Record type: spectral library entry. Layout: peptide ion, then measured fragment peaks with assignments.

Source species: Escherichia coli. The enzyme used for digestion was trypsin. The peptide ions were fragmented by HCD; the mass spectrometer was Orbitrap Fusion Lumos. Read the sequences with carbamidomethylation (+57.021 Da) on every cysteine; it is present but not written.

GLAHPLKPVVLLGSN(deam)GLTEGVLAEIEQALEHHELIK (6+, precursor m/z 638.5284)
178.287,47
203.103,103 <int. TE-CO>
231.099,152 <int. TE>
288.120,66 <int. TEG>
359.194,50
379.211,77 <b4>
387.189,66 <int. N(deam)GLT>
487.271,54 <y12 3+>
506.821,46 <b10 2+>
518.975,47 <b16 3+>
540.542,269
540.792,324
541.334,91
545.309,73 <y9 2+>
554.299,44
563.363,141 <b11 2+>
584.348,82
590.352,125 <b18 3+>
591.659,111 <y15 3+>
600.827,56 <y10-NH3 2+>
609.338,128 <y10 2+>
619.906,182 <b12 2+>
627.363,62
632.525,74
632.692,167
632.859,184
635.361,45
635.526,389 <prec-H2O 6+>
635.693,770 <prec-NH3 6+>
635.860,1000 <prec-NH3 6+ iso1>
643.689,219 <y17 3+>
646.369,69
648.416,98 <b13 2+>
664.855,78 <y11-H2O 2+>
673.860,290 <y11 2+>
679.393,69
680.700,107
682.927,44 <b14-H2O 2+>
686.703,185 <y18 3+>
691.932,65 <b14 2+>
714.383,43
714.717,66
717.088,45
720.386,579 <y19 3+>
730.402,213 <y12 2+>
741.101,42
749.446,105 <b15 2+>
768.952,96 <b16-H2O 2+>
777.422,54
777.957,751 <b16 2+>
785.918,48 <y13-H2O 2+>
794.923,280 <y13 2+>
820.501,61
825.494,90 <b17-H2O 2+>
830.442,427 <y14 2+>
834.499,291 <b17 2+>
876.017,73 <b18-H2O 2+>
885.022,44 <b18 2+>
886.983,422 <y15 2+>
965.028,321 <y17 2+>
969.049,41 <b20-H2O 2+>
978.054,51 <b20 2+>
1018.581,85 <y8>
1029.549,52 <y18 2+>
Estimated probability: 0.98